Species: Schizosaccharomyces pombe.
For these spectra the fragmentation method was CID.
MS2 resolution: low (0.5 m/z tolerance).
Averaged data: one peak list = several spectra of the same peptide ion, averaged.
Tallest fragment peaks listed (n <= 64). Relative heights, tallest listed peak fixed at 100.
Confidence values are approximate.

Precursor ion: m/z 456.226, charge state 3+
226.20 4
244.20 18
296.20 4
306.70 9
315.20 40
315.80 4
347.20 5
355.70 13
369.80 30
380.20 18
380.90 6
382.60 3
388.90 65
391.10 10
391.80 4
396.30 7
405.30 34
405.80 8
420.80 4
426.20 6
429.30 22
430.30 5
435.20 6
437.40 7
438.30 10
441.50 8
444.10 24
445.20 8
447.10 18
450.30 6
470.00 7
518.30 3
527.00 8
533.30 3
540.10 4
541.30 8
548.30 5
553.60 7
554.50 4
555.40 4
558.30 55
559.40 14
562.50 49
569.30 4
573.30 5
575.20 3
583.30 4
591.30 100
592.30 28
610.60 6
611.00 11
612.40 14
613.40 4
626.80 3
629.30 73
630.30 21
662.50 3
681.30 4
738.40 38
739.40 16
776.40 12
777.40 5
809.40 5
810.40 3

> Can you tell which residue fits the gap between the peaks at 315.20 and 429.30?
Delta = 114.10; match: asparagine (N) (residue mass 114.04).

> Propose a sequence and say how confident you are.
KDEAFFAENAPK (prob. 0.99)

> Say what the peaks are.
244.20 [y2] | 315.20 [y3] | 369.80 [b6++] | 388.90 [y7++] | 405.30 [b7++] | 426.20 [b4-H2O] | 429.30 [y4] | 430.30 [y4 13C] | 444.10 [b4] | 445.20 [b4 13C] | 541.30 [y5-NH3] | 558.30 [y5] | 559.40 [y5 13C] | 562.50 [y10++ or b10++] | 573.30 [b5-H2O] | 591.30 [b5] | 592.30 [b5 13C] | 611.00 [b11++ or y11-H2O++] | 629.30 [y6] | 630.30 [y6 13C] | 738.40 [b6] | 739.40 [b6 13C] | 776.40 [y7] | 777.40 [y7 13C] | 809.40 [b7] | 810.40 [b7 13C]